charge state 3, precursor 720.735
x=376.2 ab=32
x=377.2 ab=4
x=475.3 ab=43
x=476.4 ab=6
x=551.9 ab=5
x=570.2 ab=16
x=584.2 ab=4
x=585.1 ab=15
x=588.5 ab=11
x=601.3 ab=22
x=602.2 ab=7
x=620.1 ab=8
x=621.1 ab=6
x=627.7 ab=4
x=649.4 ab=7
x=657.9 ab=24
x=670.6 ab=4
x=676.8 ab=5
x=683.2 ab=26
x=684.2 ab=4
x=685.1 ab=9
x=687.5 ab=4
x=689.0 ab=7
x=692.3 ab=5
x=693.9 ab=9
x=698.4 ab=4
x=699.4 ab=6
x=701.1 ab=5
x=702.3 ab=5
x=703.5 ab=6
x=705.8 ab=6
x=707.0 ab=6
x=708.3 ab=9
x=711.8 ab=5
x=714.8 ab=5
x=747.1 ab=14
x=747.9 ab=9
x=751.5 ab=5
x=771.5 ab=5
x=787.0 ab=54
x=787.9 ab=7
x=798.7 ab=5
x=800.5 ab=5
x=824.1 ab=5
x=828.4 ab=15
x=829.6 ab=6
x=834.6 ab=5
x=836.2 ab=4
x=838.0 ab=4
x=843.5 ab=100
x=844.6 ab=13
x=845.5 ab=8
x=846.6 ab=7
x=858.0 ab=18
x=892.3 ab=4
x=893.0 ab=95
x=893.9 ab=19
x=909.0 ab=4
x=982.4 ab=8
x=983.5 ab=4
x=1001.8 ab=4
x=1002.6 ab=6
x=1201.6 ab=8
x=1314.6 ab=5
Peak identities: y1 +K(tmt) = 376.2, y2 +V = 475.3, y3 +I = 588.5, b8 2+ = 551.9, b9 +V = 1201.6, b10 +L = 1314.6, b10 2+ = 657.9, b12 2+ +EE = 787.0, b13 2+ +I = 843.5, b14 2+ +V = 893.0, y8-H2O 2+ = 585.1, b5-H2O = 698.4, b9 2+ or a4 = 601.3, b6-NH3 or y5-H2O = 828.4, y1 isotope = 377.2, y2 isotope = 476.4
Hits:
* (tmt)-DVNASEEQVLEEIVK(tmt) (prob. 0.90)
Modifications: a TMT 6/10/11-plex tag on the N-terminus and a TMT 6/10/11-plex tag on K15 | Elemental formula: C88[13C]8H160N20[15N]2O33 | Explained intensity: 56% | Bond coverage: 6 of 14 | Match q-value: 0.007 | Protein: Acyl-CoA synthetase short-chain family member 3, mitochondrial (Acss3, Q14DH7) | Residues: 602-616

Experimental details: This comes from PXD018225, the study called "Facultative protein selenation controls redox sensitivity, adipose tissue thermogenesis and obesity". The sample was obtained from Mus musculus. Cleavage enzyme: trypsin. Mass spectrometer: LTQ Orbitrap Velos. Fragmentation method: CID. Fragment tolerance: 0.5 m/z.